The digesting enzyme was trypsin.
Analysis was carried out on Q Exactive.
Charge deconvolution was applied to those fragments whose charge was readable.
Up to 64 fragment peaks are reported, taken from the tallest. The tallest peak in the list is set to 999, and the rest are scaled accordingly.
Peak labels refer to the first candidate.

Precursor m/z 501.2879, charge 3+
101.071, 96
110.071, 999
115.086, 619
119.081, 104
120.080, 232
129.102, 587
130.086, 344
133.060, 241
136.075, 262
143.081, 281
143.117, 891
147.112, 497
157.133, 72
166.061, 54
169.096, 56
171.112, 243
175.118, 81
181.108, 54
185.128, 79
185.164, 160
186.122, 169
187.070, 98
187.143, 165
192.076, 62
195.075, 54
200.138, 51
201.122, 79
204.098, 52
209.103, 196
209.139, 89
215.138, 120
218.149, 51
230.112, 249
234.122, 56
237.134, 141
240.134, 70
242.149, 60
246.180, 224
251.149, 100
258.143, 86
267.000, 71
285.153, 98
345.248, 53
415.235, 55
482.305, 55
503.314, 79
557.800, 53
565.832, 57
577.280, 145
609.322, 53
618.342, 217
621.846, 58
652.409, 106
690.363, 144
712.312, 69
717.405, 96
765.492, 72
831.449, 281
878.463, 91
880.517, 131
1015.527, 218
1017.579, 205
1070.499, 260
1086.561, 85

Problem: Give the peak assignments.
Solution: [(147.112, "y1"), (246.180, "y2"), (345.248, "y3"), (482.305, "y4"), (652.409, "y6"), (765.492, "y7"), (880.517, "y8"), (1017.579, "y9"), (565.832, "y10++"), (143.081, "b2"), (129.102, "y1-H2O"), (130.086, "y1-NH3"), (115.086, "a2"), (101.071, "Imm-Q"), (110.071, "Imm-H")]

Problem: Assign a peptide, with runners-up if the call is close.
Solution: AATQLHDIGLHVVK
Confidence: 99%